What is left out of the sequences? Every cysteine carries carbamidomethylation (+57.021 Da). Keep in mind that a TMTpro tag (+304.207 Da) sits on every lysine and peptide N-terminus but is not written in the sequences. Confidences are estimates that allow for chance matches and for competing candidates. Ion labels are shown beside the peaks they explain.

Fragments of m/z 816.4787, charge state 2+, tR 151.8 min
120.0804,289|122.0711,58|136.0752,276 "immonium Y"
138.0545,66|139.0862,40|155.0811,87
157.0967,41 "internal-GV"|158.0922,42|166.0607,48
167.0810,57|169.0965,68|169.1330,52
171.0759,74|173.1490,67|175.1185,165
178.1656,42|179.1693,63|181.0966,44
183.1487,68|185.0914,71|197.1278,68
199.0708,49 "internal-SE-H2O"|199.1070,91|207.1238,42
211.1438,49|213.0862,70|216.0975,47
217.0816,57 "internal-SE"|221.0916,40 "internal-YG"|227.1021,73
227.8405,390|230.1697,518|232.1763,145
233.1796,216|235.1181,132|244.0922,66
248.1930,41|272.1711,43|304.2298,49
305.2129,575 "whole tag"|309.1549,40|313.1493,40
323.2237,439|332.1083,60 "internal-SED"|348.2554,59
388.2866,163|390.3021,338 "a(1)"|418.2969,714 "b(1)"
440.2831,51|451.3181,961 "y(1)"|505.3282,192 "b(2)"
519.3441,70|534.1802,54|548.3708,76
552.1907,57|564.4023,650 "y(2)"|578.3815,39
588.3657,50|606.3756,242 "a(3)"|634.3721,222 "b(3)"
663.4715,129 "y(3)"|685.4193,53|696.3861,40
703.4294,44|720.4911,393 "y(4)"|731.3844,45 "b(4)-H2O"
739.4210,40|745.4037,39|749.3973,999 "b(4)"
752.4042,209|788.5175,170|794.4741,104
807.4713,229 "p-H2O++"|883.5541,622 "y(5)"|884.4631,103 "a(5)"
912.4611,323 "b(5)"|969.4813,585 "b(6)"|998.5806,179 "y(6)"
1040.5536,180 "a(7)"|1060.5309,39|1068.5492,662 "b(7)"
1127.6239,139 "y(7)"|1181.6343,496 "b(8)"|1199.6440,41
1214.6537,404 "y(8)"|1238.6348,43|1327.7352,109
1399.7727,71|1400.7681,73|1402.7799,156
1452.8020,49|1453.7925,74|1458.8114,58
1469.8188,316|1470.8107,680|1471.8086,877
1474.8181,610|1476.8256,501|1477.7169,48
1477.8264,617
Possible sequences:
#1 LSEDYGVLK (99%)
Molecular formula: C62[13C]14H124N12[15N]4O22; Explained intensity: 51%; Backbone bonds with an ion: 8 of 8; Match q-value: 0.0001; Measured neutral mass: 1630.943 Da

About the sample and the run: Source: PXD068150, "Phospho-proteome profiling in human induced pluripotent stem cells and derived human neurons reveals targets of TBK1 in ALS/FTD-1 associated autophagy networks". The analysed material came from Homo sapiens. Proteins were digested with trypsin. Tandem mass spectra were obtained by HCD.